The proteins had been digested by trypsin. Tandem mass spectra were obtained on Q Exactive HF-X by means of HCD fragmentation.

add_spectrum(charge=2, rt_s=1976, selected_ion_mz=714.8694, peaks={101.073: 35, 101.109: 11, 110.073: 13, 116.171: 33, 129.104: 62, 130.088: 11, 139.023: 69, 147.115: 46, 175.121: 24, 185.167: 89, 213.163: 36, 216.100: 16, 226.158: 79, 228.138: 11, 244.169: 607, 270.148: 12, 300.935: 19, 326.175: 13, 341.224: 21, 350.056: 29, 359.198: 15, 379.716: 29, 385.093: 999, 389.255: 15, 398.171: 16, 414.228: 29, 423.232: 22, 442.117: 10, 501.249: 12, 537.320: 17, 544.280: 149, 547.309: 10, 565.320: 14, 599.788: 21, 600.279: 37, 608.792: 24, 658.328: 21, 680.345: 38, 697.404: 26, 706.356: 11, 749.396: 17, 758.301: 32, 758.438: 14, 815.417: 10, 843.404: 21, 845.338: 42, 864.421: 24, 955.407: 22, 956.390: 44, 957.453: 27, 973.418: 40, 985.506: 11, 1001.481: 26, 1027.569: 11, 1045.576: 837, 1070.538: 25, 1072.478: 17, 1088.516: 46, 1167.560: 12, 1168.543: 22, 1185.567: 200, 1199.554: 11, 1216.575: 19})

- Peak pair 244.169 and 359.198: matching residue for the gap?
  Here the gap is 115.029, a match for aspartate (D) with its residue mass of 115.027.

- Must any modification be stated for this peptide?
  No reportable modification.

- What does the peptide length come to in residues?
  It has 12 residues.

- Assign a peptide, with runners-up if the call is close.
  1) LVQSHDYNLDPK (99%)

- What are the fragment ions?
  imm Q = 101.07; imm K = 101.11; imm H = 110.07; y1-H2O = 129.10; y1-NH3 = 130.09; y1 = 147.12; a2 = 185.17; b2 = 213.16; y2-H2O = 226.16; y2 = 244.17; int. LDP = 326.18; b3 = 341.22; y3 = 359.20; y8^2 = 501.25; a5 = 537.32; b5-H2O = 547.31; b5 = 565.32; y10-H2O^2 = 599.79; y10-NH3^2 = 600.28; y10^2 = 608.79; y11^2 = 658.33; b6 = 680.35; precursor-NH3^2 = 706.36; y6 = 749.40; a7 = 815.42; b7 = 843.40; y7 = 864.42; b8 = 957.45; y8 = 1001.48; b9 = 1070.54; y9 = 1088.52; b10-H2O = 1167.56; b10-NH3 = 1168.54; b10 = 1185.57; y10-NH3 = 1199.55; y10 = 1216.58

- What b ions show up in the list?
  b2, b3, b5, b6, b7, b8, b9 and b10.

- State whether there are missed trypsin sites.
  No, none.

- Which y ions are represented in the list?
  y1, y2, y3, y6, y7, y8, y9, y10 and y11.

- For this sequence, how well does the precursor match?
  The theoretical value, m/z 714.8595, yields a relative error of +13.8 ppm.